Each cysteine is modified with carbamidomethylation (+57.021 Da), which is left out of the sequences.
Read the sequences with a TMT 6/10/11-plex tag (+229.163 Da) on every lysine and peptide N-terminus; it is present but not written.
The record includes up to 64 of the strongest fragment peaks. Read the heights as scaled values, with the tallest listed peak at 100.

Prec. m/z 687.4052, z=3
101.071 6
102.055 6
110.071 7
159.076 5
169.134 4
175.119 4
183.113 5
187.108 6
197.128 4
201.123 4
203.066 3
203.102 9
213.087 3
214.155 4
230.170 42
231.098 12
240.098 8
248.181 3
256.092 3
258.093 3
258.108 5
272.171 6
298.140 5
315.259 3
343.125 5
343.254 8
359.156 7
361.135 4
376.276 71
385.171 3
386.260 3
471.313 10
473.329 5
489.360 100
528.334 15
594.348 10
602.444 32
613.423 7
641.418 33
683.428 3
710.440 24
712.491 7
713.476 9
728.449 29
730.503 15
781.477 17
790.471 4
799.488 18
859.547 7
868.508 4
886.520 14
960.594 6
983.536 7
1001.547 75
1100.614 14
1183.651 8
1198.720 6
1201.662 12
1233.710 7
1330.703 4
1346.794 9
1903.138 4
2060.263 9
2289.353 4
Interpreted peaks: 101.071: immonium Q; 102.055: immonium E; 159.076: internal SA; 183.113: internal LS-18; 201.123: internal LS; 203.066: internal SD; 203.102: internal TE-28; 213.087: internal TE-18; 230.170: cleaved tag; 231.098: internal TE; 240.098: internal EQ-18; 258.108: internal EQ; 315.259: a1; 343.254: b1; 359.156: internal TEQ; 361.135: internal SASD; 376.276: y1; 471.313: b2; 489.360: y2; 528.334: b3; 602.444: y3; 613.423: a4; 641.418: b4; 710.440: b5-18; 712.491: y4-18; 713.476: y4-17; 728.449: b5; 730.503: y4; 781.477: b6-18; 799.488: b6; 859.547: y5; 868.508: b7-18; 886.520: b7; 960.594: y6; 983.536: b8-18; 1001.547: b8; 1100.614: b9; 1183.651: b10-18; 1201.662: b10; 1330.703: b11
Sequences that fit:
1. LQGLSASDVTEQIIK, probability 99%
Monoisotopic mass: 2059.1931 Da
Mass error: +0.3 ppm
Intensity explained: 85%
Cleavages seen: 14 of 14
Protein's organism: Homo sapiens
Order taken from the database: none

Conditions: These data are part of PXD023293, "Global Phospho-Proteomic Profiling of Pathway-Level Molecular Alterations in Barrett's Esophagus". organism=Homo sapiens. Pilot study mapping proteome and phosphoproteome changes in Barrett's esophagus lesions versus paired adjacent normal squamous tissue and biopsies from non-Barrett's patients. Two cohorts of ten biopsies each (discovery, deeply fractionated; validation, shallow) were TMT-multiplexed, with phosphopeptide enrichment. Conditions of this sample: material: esophageal biopsy; multiplexed: Barrett's esophagus, paired adjacent normal and non-Barrett's control biopsies. Protein digestion was performed with trypsin. The mass spectrometer used for acquisition was Q Exactive HF-X. Fragments with a clear isotope pattern were recalculated as singly charged ions.